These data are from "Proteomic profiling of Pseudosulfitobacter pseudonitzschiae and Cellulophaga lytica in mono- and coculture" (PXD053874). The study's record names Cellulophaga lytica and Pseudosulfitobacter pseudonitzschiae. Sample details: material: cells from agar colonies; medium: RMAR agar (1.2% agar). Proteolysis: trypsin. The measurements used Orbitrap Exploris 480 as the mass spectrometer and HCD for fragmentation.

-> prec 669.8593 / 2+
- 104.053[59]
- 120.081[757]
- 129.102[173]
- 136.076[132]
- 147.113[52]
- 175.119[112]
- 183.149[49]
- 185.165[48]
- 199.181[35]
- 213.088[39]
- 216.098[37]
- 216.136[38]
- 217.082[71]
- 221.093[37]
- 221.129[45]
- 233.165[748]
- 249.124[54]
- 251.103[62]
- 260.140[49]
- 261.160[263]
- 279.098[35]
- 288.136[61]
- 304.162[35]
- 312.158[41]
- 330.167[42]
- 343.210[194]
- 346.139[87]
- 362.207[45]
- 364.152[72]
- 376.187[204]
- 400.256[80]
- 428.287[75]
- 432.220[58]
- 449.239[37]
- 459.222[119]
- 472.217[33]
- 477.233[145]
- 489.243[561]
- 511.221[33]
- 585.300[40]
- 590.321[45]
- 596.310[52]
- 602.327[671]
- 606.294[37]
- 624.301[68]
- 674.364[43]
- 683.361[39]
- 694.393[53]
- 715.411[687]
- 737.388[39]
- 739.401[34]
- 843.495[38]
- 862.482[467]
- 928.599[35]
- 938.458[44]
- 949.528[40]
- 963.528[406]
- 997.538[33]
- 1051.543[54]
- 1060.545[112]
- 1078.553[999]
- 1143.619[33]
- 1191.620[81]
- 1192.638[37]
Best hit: FLDTFIIGQER, near certain, 99%
Modified residues: none | Molecular formula: C62H95N15O18 | Monoisotopic mass: 1337.6980 Da | Mass error: +4.6 ppm | Matched intensity: 79% | Cleavages seen: 9 of 10 | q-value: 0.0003 | Source protein: ATP-dependent Clp protease ATP-binding subunit ClpX (clpX, F0RD58) | Measured neutral mass: 1337.704 Da | Peptide ends: one end was not made by the enzyme
Peak annotations:
  120.081 imm F
  175.119 y1
  217.082 internal-DT
  221.129 internal-TF-CO
  233.165 a2
  249.124 internal-TF
  261.160 b2
  304.162 y2
  312.158 internal-LDT-H2O
  330.167 internal-LDT
  346.139 internal-DTF-H2O
  362.207 internal-TFI
  364.152 internal-DTF
  376.187 b3
  432.220 y3
  449.239 a4
  459.222 b4-H2O
  472.217 y4-NH3
  477.233 b4
  489.243 y4
  585.300 y5-NH3
  596.310 a5
  602.327 y5
  606.294 b5-H2O
  624.301 b5
  715.411 y6
  737.388 b6
  862.482 y7
  963.528 y8
  1060.545 y9-H2O
  1078.553 y9